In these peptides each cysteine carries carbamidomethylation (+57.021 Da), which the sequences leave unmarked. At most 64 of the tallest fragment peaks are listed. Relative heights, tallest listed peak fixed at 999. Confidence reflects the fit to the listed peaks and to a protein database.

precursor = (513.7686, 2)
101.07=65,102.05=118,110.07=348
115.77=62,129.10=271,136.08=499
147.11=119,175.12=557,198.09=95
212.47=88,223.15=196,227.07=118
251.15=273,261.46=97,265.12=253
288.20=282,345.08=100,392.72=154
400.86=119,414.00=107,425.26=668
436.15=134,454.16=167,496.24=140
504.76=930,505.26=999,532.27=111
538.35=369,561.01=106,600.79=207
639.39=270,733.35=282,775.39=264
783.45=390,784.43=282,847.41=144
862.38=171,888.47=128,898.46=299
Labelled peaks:
mz,ion
101.07,a1
110.07,imm. H
175.12,y1
223.15,IH-CO internal
227.07,b2-NH3
251.15,IH internal
288.20,y2
425.26,y3
504.76,p-H2O(2+)
505.26,p-NH3(2+)
538.35,y4
639.39,y5
783.45,y7
898.46,y8
Assignment: QDGSTIHIR [99%]
Formula: C42H71N15O15 | Theoretical neutral mass: 1025.5254 Da | Precursor error: -2.7 ppm | Matched intensity: 58% | Source protein: Large ribosomal subunit protein mL55 (MRPL55, Q7Z7F7) | Location: 59-67 | Protein's organism: Homo sapiens

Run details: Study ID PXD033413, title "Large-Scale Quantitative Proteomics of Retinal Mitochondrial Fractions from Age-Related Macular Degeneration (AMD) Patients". The sample was obtained from Homo sapiens. The sample: material: retinal pigment epithelium, organelle-enriched fraction; clinical group: no AMD (Minnesota Grading System stage 1). The proteins underwent trypsin digestion. Note that the instrument was Orbitrap Fusion Lumos.